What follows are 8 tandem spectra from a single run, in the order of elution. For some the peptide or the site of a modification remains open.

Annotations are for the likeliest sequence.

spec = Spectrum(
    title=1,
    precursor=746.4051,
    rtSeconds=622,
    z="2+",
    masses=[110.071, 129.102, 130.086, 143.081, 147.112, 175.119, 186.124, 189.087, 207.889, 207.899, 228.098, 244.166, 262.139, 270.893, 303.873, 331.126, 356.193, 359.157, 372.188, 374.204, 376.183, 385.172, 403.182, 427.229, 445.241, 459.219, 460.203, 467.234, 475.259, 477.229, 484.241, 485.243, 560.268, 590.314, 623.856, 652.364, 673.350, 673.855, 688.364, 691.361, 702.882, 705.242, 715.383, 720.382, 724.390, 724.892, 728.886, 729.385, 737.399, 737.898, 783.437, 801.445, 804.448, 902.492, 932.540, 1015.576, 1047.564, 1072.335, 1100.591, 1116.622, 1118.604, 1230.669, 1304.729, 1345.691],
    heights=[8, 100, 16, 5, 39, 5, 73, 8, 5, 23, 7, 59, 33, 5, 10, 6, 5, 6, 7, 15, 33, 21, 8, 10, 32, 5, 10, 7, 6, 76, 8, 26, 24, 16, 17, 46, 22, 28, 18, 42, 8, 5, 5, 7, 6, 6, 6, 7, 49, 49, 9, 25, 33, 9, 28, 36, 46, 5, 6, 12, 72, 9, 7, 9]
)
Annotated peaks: 147.112: y1, 262.139: y2, 376.183: y3, 477.229: y4, 590.314: y5, 691.361: y6, 804.448: y7, 932.540: y8, 1047.564: y9, 1118.604: y10, 623.856: y11++, 652.364: y12++, 702.882: y13++, 189.087: b2, 374.204: b4, 445.241: b5, 560.268: b6, 688.364: b7, 801.445: b8, 902.492: b9, 1015.576: b10, 1116.622: b11, 1230.669: b12, 1345.691: b13, 673.350: b13++, 129.102: y1-H2O, 130.086: y1-NH3, 359.157: y3-NH3, 459.219: y4-H2O, 460.203: y4-NH3, 1100.591: y10-H2O, 228.098: b3-H2O, 356.193: b4-H2O, 427.229: b5-H2O, 783.437: b8-H2O, 737.399: prec-H2O++, 737.898: prec-NH3++, 186.124: internal GK, 331.126: internal TND, 372.188: internal GKAN[+0.9840], 673.855: b13++ isotope
Leading candidate: STGKAN[+0.9840]KITITNDK
Posterior probability: 0.99
Chemical formula: C62H110N18O24
Monoisotopic mass: 1490.7940 Da
Precursor mass error: +1.1 ppm
Stretches of unproven order: none

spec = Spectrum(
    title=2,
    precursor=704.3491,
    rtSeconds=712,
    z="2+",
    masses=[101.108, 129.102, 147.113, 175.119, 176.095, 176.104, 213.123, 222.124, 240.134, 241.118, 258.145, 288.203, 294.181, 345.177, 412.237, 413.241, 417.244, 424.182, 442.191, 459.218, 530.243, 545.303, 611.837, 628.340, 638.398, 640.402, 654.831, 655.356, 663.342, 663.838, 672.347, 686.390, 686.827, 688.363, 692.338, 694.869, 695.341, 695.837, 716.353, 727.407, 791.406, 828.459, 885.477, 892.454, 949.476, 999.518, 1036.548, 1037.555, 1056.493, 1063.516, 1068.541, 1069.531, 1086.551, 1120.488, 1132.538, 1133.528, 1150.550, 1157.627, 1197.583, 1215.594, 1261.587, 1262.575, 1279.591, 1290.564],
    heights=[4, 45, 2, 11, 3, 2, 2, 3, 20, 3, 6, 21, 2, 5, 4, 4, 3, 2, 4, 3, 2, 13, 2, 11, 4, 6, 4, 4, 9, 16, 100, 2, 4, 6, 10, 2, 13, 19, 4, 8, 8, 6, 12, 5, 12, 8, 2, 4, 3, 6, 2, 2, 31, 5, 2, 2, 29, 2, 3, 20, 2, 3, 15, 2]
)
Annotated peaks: 175.119: y1, 288.203: y2, 417.244: y3, 545.303: y5, 692.338: y6, 791.406: y7, 892.454: y8, 949.476: y9, 1063.516: y10, 1150.550: y11, 1279.591: y12, 258.145: b2, 345.177: b3, 459.218: b4, 716.353: b7, 1120.488: b11, 628.340: y6-CH4SO, 727.407: y7-CH4SO, 828.459: y8-CH4SO, 885.477: y9-CH4SO, 999.518: y10-CH4SO, 1086.551: y11-CH4SO, 1132.538: y11-H2O, 1133.528: y11-NH3, 1215.594: y12-CH4SO, 1261.587: y12-H2O, 1262.575: y12-NH3, 240.134: b2-H2O, 241.118: b2-NH3, 442.191: b4-NH3, 1056.493: b11-CH4SO, 101.108: a1, 688.363: a7, 672.347: prec-CH4SO++, 695.341: prec-H2O++, 695.837: prec-NH3++
Leading candidate: KESNGTVM[+15.9949]GAELR
Posterior probability: 0.99
Chemical formula: C56H98N18O22S
Monoisotopic mass: 1406.6824 Da
Precursor mass error: +0.9 ppm
Termini: one end was not made by the enzyme
Stretches of unproven order: G9-A10

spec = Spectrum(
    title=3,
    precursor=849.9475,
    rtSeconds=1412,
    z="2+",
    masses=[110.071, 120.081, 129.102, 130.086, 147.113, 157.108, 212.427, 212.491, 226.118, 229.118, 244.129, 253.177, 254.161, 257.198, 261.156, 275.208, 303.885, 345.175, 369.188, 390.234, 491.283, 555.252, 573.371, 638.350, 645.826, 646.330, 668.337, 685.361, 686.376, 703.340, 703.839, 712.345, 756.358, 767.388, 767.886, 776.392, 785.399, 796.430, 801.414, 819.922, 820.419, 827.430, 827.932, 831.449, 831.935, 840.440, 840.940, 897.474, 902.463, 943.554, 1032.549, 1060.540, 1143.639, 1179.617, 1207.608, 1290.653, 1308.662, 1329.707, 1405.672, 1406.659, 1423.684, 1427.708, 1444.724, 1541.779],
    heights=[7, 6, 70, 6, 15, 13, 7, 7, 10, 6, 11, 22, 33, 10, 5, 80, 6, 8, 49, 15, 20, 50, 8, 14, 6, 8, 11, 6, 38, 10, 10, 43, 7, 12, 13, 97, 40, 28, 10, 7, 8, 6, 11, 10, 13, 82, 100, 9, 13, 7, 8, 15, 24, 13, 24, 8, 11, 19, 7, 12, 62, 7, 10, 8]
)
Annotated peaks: 147.113: y1, 275.208: y2, 390.234: y3, 491.283: y4, 638.350: y5, 801.414: y6, 902.463: y7, 1143.639: y9, 1329.707: y11, 1444.724: y12, 1541.779: y13, 254.161: b2, 369.188: b3, 555.252: b5, 668.337: b6, 796.430: b7, 897.474: b8, 1060.540: b9, 1207.608: b10, 1308.662: b11, 1423.684: b12, 712.345: b12++, 776.392: b13++, 129.102: y1-H2O, 130.086: y1-NH3, 257.198: y2-H2O, 1427.708: y12-NH3, 1290.653: b11-H2O, 645.826: b11-H2O++, 1405.672: b12-H2O, 1406.659: b12-NH3, 703.340: b12-H2O++, 703.839: b12-NH3++, 767.388: b13-H2O++, 767.886: b13-NH3++, 1032.549: a9, 1179.617: a10, 840.440: prec-H2O++, 840.940: prec-NH3++, 229.118: internal DL, 244.129: internal DK, 345.175: internal TDK, 120.081: imm(F), 646.330: b11-H2O++ isotope
Leading candidate: RPDADLKTYFTDKK with an M+1 precursor
Posterior probability: 0.99
Chemical formula: C76H120N20O24
Monoisotopic mass: 1696.8784 Da
Stretches of unproven order: A4-D5

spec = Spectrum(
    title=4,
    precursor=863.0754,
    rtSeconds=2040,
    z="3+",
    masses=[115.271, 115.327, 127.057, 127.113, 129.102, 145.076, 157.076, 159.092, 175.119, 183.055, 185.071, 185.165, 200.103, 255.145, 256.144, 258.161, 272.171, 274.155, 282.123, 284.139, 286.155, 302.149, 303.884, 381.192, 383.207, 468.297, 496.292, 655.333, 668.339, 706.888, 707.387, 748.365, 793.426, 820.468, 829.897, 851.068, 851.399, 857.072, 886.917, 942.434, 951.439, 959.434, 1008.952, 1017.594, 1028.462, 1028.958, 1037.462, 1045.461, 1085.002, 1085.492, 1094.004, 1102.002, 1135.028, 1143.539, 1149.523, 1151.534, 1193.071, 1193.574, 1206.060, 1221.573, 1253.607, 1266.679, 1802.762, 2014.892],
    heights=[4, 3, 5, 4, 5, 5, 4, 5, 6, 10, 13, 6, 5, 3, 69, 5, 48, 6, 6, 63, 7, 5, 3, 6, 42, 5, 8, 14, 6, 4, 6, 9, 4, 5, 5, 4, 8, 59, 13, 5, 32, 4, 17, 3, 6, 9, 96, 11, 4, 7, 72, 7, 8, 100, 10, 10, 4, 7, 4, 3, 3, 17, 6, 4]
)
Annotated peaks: 175.119: y1, 272.171: y2, 793.426: y7, 655.333: y12++, 748.365: y14++, 829.897: y15++, 886.917: y16++, 951.439: y17++, 1008.952: y18++, 1143.539: y21++, 1193.071: y22++, 302.149: b2, 1149.523: b10, 1037.462: b19++, 1094.004: b20++, 255.145: y2-NH3, 942.434: y17-H2O++, 1135.028: y21-NH3++, 284.139: b2-H2O, 383.207: b3-H2O, 496.292: b4-H2O, 668.339: b6-H2O, 1028.462: b19-H2O++, 1028.958: b19-NH3++, 1085.002: b20-H2O++, 1085.492: b20-NH3++, 274.155: a2, 857.072: prec-H2O+++, 159.092: imm(W), 1193.574: y22++ isotope
Leading candidate: W[+15.9949]VVIGDENYGEGSSREHAALEPR
Posterior probability: 0.75
Not ruled out: another sequence or form (prob. 0.25)

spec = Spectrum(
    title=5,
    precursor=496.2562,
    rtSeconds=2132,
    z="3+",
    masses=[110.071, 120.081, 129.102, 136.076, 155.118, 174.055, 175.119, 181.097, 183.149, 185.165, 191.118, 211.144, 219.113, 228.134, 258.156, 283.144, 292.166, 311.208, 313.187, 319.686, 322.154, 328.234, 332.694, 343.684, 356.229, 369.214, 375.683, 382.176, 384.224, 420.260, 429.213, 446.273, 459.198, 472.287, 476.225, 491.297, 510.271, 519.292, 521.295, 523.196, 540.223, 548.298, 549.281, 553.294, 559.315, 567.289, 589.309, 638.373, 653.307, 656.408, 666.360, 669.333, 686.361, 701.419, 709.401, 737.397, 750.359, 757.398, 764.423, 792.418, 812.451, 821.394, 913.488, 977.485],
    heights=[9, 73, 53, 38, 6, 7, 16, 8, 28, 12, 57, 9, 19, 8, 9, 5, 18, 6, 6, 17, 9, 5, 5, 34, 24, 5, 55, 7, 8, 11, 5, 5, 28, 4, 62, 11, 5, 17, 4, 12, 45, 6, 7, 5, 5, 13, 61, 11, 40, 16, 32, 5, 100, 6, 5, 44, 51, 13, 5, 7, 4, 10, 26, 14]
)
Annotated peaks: 175.119: y1, 322.154: y2, 540.223: y3, 653.307: y4, 750.359: y5, 375.683: y5++, 821.394: y6, 977.485: y8, 553.294: y9++, 219.113: b2, 382.176: b3, 510.271: b4, 567.289: b5, 666.360: b6, 737.397: b7, 258.156: y2-CH4SO, 476.225: y3-CH4SO, 523.196: y3-NH3, 589.309: y4-CH4SO, 686.361: y5-CH4SO, 343.684: y5-CH4SO++, 757.398: y6-CH4SO, 913.488: y8-CH4SO, 521.295: y9-CH4SO++, 549.281: b5-H2O, 191.118: a2, 709.401: a7, 183.149: internal PL-CO, 211.144: internal PL, 228.134: internal GVA, 292.166: internal YK, 356.229: internal KGVA, 429.213: internal PLW[+31.9898], 120.081: imm(F), 136.076: imm(Y)
Leading candidate: AFYKGVAPLW[+31.9898]M[+15.9949]R
Posterior probability: 0.90
Chemical formula: C70H103N17O17S
Monoisotopic mass: 1485.7439 Da
Precursor mass error: +2.0 ppm
Stretches of unproven order: A1-F2

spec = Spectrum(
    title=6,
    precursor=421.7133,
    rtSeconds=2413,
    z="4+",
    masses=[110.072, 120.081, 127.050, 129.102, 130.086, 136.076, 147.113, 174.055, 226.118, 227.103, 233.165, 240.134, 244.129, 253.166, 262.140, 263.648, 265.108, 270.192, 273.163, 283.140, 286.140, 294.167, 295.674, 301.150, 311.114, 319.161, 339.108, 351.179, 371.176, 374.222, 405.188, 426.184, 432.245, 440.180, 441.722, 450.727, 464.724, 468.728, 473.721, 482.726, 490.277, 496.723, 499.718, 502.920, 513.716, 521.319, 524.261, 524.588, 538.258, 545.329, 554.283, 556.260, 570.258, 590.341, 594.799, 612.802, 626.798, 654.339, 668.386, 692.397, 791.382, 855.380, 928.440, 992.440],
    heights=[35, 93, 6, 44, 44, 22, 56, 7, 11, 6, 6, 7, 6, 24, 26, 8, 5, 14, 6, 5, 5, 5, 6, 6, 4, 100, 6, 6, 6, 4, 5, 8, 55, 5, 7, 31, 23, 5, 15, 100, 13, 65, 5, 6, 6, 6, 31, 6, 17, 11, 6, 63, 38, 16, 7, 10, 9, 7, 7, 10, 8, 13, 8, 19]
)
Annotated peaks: 147.113: y1, 262.140: y2, 319.161: y3, 432.245: y4, 545.329: y5, 692.397: y6, 524.261: y8++, 270.192: b2, 490.277: b4, 855.380: b6, 992.440: b7, 496.723: b7++, 570.258: b8++, 626.798: b9++, 129.102: y1-H2O, 130.086: y1-NH3, 244.129: y2-H2O, 301.150: y3-H2O, 253.166: b2-NH3, 791.382: b6-CH4SO, 928.440: b7-CH4SO, 286.140: internal LGD, 110.072: imm(H), 120.081: imm(F), 136.076: imm(Y)
Leading candidate: LRYGM[+15.9949]W[+31.9898]HFLLGDK
Posterior probability: 0.90
Chemical formula: C78H114N20O20S
Monoisotopic mass: 1682.8239 Da
Precursor mass error: +0.1 ppm
Stretches of unproven order: L1-R2, Y3-G4

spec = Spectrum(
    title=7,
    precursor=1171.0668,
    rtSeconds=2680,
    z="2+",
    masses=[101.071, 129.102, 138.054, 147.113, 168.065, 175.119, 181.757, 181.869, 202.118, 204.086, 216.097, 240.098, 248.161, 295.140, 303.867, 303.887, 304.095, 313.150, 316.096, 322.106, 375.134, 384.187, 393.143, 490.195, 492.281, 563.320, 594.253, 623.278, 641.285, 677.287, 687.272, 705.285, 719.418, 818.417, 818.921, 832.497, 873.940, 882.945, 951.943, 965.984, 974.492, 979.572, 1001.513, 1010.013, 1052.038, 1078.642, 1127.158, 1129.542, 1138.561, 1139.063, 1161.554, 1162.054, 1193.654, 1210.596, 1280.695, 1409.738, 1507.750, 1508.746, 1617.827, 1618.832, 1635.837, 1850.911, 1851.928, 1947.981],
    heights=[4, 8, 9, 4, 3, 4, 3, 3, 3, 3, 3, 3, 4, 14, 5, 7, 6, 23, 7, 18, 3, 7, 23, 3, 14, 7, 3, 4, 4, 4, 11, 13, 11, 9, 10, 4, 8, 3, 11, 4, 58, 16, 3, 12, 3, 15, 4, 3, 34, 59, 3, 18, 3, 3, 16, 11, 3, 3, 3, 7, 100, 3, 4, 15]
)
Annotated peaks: 147.113: y1, 248.161: y2, 492.281: y4, 563.320: y5, 719.418: y6, 832.497: y7, 979.572: y8, 1078.642: y9, 1193.654: y10, 1280.695: y11, 1409.738: y12, 1635.837: y14, 818.417: y14++, 1850.911: y16, 1947.981: y17, 974.492: y17++, 1010.013: y18++, 322.106: b3, 393.143: b4, 490.195: b5, 705.285: b7, 129.102: y1-H2O, 1617.827: y14-H2O, 873.940: y15-NH3++, 965.984: y17-NH3++, 304.095: b3-H2O, 375.134: b4-H2O, 641.285: b7-CH4SO, 687.272: b7-H2O, 677.287: a7, 1138.561: prec-CH4SO++, 1161.554: prec-H2O++, 1162.054: prec-NH3++, 216.097: internal SQ, 295.140: internal PSQ-H2O, 313.150: internal PSQ, 384.187: internal APSQ, 101.071: imm(Q), 818.921: y14++ isotope, 1139.063: prec-CH4SO++ isotope, 1618.832: y14-H2O isotope, 1851.928: y16 isotope
Leading candidate: SSM[+15.9949]APSQPEESDVFLRAPFTK with an M+1 precursor
Posterior probability: 0.99
Chemical formula: C102H158N26O35S
Monoisotopic mass: 2339.1104 Da
Stretches of unproven order: S1-M3, S6-Q7, P8-E9, P18-F19

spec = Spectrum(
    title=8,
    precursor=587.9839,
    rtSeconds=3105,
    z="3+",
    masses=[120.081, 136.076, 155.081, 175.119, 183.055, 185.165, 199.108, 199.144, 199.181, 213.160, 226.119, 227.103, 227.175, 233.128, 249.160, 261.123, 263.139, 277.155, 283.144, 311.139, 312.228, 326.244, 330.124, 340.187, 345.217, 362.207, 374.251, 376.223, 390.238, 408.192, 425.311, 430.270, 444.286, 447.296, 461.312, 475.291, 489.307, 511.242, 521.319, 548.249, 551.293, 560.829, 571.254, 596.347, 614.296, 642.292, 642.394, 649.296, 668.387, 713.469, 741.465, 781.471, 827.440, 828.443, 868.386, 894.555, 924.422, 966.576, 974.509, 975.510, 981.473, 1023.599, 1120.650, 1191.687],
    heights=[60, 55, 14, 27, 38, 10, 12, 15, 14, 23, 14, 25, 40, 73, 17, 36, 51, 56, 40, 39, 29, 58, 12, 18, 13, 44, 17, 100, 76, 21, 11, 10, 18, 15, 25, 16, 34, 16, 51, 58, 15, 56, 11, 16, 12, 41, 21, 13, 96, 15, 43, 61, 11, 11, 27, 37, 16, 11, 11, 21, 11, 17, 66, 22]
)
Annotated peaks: 175.119: y1, 374.251: y3, 521.319: y4, 668.387: y5, 781.471: y6, 894.555: y7, 1023.599: y8, 1120.650: y9, 560.829: y9++, 1191.687: y10, 596.347: y10++, 261.123: b2, 408.192: b3, 571.254: b4, 642.292: b5, 868.386: b7, 981.473: b8, 233.128: a2, 614.296: a5, 199.108: internal PE-CO, 199.181: internal LL-CO, 227.103: internal PE, 227.175: internal LL, 283.144: internal YF-CO, 311.139: internal YF, 340.187: internal PEL, 120.081: imm(F), 136.076: imm(Y)
Leading candidate: PYFYAPELLFFAKR
Posterior probability: 0.99
Chemical formula: C90H124N18O19
Monoisotopic mass: 1760.9290 Da
Precursor mass error: +0.5 ppm
Termini: one end was not made by the enzyme
Stretches of unproven order: P1-Y2, A12-K13

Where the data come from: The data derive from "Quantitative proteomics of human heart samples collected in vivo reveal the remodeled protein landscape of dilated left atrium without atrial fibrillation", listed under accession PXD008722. The material is from Homo sapiens. The sample: material: right atrium biopsy; clinical group: mitral valve regurgitation; fraction: 7. Digestion of the proteins employed trypsin. Fragmentation was carried out by HCD, with Q Exactive as the instrument.